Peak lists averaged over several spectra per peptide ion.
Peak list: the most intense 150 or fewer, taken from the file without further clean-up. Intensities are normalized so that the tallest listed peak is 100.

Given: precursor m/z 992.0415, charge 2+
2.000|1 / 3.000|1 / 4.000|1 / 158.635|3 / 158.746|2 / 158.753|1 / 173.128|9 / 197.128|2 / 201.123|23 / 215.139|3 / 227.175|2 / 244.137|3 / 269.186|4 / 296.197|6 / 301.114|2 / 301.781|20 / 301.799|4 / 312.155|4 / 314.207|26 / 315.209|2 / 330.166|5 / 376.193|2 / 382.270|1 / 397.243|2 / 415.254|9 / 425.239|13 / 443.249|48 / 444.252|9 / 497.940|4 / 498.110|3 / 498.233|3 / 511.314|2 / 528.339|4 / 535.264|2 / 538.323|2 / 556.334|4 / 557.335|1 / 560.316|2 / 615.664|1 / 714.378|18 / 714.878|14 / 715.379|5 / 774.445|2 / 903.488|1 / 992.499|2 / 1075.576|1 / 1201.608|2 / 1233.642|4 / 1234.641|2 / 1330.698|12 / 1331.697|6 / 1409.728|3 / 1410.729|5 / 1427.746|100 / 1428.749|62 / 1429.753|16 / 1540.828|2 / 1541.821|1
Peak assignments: y15 at 1427.746, y15 isotope at 1428.749, b4 at 443.249, b3 at 314.207, b2 at 201.123, y15²⁺ at 714.378, y15 2nd isotope at 1429.753, y15²⁺ isotope at 714.878, b4-H2O at 425.239, y14 at 1330.698, a2 at 173.128, b4 isotope at 444.252, a4 at 415.254, b3-H2O at 296.197, y14 isotope at 1331.697, y15²⁺ 2nd isotope at 715.379, y15-NH3 at 1410.729, y13 at 1233.642, b5 at 556.334, a5 at 528.339, y15-H2O at 1409.728, internal TI at 215.139, b3 isotope at 315.209, y13 isotope at 1234.641, y16 at 1540.828, y4 at 376.193, b5-H2O at 538.323, y6 at 560.316, internal LL at 227.175, internal TI-H2O at 197.128, y8 at 774.445, b5 isotope at 557.335, y11 at 1075.576, y16 isotope at 1541.821, y9 at 903.488
Call: SLLEIPPGTTAETIALSGGR, almost certain, 99%
Mods: none | Chemical formula: C86H147N23O30 | Intensity explained: 86% | Order taken from the database: S1-L2, G8-T9, T10-A11, T13-I14, A15-L16, S17-R20

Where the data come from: organism=Escherichia coli. Fragmented using HCD.